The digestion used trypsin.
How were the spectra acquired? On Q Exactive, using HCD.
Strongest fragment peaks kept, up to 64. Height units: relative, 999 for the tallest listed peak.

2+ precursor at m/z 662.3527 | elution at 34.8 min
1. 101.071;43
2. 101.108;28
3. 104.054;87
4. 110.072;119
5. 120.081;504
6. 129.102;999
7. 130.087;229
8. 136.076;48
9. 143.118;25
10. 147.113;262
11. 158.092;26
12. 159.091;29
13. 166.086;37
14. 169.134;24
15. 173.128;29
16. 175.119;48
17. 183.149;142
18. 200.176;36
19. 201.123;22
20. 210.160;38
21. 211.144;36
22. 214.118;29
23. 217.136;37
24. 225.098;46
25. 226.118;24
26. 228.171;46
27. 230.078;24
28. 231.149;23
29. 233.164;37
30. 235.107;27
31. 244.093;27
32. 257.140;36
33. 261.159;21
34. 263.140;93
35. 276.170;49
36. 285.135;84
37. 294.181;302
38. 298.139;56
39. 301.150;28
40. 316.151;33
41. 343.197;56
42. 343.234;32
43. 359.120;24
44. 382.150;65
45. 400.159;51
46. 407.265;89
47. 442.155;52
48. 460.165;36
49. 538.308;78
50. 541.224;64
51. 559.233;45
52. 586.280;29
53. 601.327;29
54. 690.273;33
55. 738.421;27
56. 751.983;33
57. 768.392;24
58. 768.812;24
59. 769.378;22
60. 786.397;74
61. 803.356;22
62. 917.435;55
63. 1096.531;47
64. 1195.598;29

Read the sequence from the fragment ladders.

Neutral mass 1322.691 Da (precursor m/z 662.3527, 2+).

y ions, from the C-terminus, starting at water plus a proton (19.018):
y1 147.113: +128.095 = K
y2 294.181: +147.068 = F
y3 407.265: +113.084 = L/I
y4 538.308: +131.043 = M
y6 738.421: +200.113 = a gap (could be L/I + S, or T + V, in either order)
y(n) 1096.531: +358.110 = a stretch that the mass alone does not identify
y(n) 1195.598: +99.067 = V
From: last y ion; to: whole peptide (MH+); difference: 128.10 = K

The b series goes from the N-terminus, and its starting value is a proton (1.007):
b2 228.171: +227.164 = a gap (could be K + V, in either order)
b3 343.197: +115.026 = D
b5 586.280: +243.083 = a gap (could be D + Q, or E + N, or G + W, in either order)
b7 786.397: +200.117 = a gap (could be L/I + S, or T + V, in either order)
b8 917.435: +131.038 = M
Remaining mass between the last b ion and MH+ - H2O: 388.25 = a stretch that the mass alone does not identify

Sequence with mass gaps: KVD(243.083 Da)(200.117 Da)MLFK. Any L could be I.

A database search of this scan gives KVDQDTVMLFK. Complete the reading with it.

The gap of 243.083 is QD, calculated 243.086.
The gap of 200.117 is TV, calculated 200.116.
The peptide's calculated mass is 1322.690 Da.

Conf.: 99%
Peak annotations: [(129.102, "y1-H2O"), (120.081, "Imm-F"), (294.181, "y2"), (147.113, "y1"), (130.087, "y1-NH3"), (407.265, "y3"), (104.054, "Imm-M"), (285.135, "b5-NH3++"), (538.308, "y4"), (786.397, "b7"), (298.139, "DTV-H2O internal"), (343.197, "b3"), (917.435, "b8"), (276.170, "y2-H2O"), (1096.531, "y9"), (228.171, "b2"), (101.071, "Imm-Q"), (210.160, "b2-H2O"), (233.164, "LF-CO internal"), (211.144, "b2-NH3"), (200.176, "a2"), (460.165, "DQDT internal"), (316.151, "DTV internal"), (1195.598, "y10"), (173.128, "TV-CO internal"), (586.280, "b5"), (101.108, "a1"), (244.093, "DQ internal"), (738.421, "y6"), (359.120, "DQD internal"), (768.392, "b7-H2O"), (769.378, "b7-NH3"), (201.123, "TV internal"), (261.159, "LF internal")]